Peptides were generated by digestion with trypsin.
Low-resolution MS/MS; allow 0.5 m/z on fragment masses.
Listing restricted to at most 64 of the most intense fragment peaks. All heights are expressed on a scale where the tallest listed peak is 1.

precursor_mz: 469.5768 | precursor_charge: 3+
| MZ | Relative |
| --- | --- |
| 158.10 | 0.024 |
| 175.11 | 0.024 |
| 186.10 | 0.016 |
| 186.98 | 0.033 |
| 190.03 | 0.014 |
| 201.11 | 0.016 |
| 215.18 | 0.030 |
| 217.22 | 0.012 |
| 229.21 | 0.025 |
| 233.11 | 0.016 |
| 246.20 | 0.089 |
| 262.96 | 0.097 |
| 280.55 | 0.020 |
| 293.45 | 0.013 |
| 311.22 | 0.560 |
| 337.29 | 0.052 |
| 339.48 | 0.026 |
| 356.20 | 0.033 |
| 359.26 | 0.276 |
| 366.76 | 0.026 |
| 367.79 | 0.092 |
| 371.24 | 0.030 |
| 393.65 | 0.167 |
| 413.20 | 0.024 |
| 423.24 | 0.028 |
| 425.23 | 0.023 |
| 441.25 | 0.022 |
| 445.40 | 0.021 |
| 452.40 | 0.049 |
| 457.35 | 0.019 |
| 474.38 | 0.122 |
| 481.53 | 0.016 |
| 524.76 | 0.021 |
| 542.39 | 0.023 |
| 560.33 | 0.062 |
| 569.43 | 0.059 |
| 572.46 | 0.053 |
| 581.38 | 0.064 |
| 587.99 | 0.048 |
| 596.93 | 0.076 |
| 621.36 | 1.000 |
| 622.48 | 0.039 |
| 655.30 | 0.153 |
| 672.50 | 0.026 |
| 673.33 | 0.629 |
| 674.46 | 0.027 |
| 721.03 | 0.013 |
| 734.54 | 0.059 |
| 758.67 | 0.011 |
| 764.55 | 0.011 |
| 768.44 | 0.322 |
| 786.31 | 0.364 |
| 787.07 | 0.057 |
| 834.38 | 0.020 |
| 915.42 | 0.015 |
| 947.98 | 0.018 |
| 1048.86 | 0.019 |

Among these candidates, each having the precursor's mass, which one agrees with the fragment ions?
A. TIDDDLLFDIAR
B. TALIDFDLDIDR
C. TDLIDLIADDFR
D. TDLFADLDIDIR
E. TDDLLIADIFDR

It's A: TIDDDLLFDIAR. Counting the matched b and y ions gives 16 for A, 1 for B, 3 for C, 2 for D and 5 for E.

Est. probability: 99%
Fragment matches: 158.10 [y1-17], 175.11 [y1], 215.18 [b2], 229.21 [y2-17], 246.20 [y2], 311.22 [y5(2+)], 337.29 [b6(2+)], 359.26 [y3], 367.79 [y6(2+)], 393.65 [b7(2+)], 474.38 [y4], 524.76 [b9(2+)], 560.33 [b5], 572.46 [b10-18(2+)], 581.38 [b10(2+)], 596.93 [y10(2+)], 621.36 [y5], 622.48 [y5 M+1], 655.30 [b6-18], 673.33 [b6], 674.46 [b6 M+1], 734.54 [y6], 768.44 [b7-18], 786.31 [b7]